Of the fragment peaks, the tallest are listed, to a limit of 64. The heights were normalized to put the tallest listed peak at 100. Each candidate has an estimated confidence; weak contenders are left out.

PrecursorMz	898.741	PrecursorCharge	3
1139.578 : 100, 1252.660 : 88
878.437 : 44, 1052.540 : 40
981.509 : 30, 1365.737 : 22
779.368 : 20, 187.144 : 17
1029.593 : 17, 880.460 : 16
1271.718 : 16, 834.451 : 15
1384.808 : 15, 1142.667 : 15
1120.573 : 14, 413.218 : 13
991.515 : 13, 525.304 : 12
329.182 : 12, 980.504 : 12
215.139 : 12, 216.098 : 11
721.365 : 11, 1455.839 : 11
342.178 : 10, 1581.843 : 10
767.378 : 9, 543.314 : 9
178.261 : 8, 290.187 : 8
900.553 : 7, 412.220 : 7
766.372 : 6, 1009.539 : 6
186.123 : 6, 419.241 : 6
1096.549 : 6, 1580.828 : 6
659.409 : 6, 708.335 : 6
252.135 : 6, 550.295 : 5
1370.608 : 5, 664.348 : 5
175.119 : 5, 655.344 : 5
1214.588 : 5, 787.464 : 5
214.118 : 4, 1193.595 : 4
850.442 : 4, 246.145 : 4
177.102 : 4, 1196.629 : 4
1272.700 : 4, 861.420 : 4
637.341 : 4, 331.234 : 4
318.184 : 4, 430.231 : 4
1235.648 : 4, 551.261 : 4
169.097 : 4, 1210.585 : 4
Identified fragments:
  175.12 y1
  177.10 a1
  290.19 a2
  318.18 b2
  419.24 y3
  708.34 b5
  721.37 y6
  834.45 y7
  981.51 y8
  1210.59 y10
  1370.61 y11
Best match: [Carbamidomethyl]-FLENFC[Carbamidomethyl]QSLQC[Carbamidomethyl]DNFLSSQPFR (weak)
Measured neutral mass: 2693.201 Da

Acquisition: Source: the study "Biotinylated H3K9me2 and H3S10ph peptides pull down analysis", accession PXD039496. This sample is of Mus musculus origin. The sample: strain: EGFP-SSC cell line; material: spermatogonial stem cell lysate; treatment: H3K9me2 peptide bait; time: 48 h differentiation co-culture; extract: biotin-streptavidin peptide pull-down, on-bead digest. The digesting enzyme was trypsin. The data come from Orbitrap Fusion Lumos. Fragment peaks have been charge-reduced to 1+ wherever their charge could be determined.